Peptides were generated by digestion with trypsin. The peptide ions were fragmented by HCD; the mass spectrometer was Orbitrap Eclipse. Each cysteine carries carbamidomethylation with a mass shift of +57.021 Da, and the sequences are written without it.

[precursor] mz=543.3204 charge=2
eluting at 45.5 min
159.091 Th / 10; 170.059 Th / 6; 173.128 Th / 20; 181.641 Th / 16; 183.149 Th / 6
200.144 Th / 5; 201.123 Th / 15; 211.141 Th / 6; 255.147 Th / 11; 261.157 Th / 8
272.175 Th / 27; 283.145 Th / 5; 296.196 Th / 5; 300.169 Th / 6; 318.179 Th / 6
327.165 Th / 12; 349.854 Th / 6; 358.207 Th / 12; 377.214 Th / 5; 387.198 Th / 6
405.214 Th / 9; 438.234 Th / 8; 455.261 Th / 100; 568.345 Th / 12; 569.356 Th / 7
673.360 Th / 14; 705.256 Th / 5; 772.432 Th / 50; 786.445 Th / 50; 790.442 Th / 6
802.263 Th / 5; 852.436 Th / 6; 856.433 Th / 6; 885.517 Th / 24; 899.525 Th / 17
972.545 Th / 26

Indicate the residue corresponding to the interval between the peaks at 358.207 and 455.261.
Here the gap is 97.054, a match for proline (P) with its residue mass of 97.053.

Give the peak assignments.
a2 at 173.128, b2 at 201.123, y2 at 261.157, b3-H2O at 296.196, internal LGF at 318.179, y3 at 358.207, internal SLGF at 405.214, y4-NH3 at 438.234, y4 at 455.261, y5 at 568.345, y7 at 772.432, y8 at 885.517, y9 at 972.545

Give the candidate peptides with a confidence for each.
ISLGFLPPNK
Match confidence: near certain, 99%
Not ruled out: none

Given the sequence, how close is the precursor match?
The error is -1.7 ppm, given a calculated m/z of 543.3213.